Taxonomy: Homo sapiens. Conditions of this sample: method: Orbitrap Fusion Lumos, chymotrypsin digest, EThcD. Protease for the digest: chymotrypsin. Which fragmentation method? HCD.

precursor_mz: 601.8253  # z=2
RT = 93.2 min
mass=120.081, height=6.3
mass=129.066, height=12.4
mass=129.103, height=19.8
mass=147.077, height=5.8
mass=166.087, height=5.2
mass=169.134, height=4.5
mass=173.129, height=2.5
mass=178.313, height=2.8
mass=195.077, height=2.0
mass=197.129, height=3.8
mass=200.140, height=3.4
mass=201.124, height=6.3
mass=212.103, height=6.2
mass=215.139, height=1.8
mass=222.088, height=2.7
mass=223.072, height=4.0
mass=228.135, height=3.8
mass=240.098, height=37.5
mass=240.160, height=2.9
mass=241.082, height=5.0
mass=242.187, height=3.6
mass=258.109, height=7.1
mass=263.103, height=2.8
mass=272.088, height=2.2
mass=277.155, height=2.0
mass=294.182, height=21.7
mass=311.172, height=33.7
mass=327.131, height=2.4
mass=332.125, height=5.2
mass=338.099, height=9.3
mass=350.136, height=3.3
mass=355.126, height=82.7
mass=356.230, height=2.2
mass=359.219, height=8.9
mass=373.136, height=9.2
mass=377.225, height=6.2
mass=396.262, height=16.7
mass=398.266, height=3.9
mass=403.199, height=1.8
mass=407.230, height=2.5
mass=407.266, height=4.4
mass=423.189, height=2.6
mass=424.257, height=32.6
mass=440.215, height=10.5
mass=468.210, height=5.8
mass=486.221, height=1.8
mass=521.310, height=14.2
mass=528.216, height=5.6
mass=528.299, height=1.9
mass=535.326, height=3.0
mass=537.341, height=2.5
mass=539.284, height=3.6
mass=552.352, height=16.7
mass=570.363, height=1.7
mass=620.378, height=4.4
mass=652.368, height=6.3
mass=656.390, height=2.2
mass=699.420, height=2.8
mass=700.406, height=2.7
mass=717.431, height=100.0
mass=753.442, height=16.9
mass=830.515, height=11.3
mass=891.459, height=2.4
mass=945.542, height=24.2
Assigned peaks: y6 = 717.431, b3-H2O = 355.126, b2-H2O = 240.098, internal PVN = 311.172, internal LPVN = 424.257, y8 = 945.542, y2 = 294.182, internal PVNIK = 552.352, y4 = 521.310, y7 = 830.515, b3 = 373.136, y6^2 = 359.219, b2 = 258.109, imm(F) = 120.081, b4-H2O = 468.210, y1 = 166.087, b2-NH3 = 241.082, internal PV-CO = 169.134, y5 = 620.378, y3 = 407.266, internal PV = 197.129, internal NI = 228.135, internal IK = 242.187, internal NI-CO = 200.140, y6-NH3 = 700.406, b8-H2O = 891.459, internal NIK = 356.230, y2-NH3 = 277.155, y9-H2O^2 = 528.299, b4 = 486.221
Sequence: EQDLPVNIKF
P(correct): 99%
PTMs: none | Error: +1.5 ppm | Explained intensity: 72% | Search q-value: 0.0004 | Taxon: Homo sapiens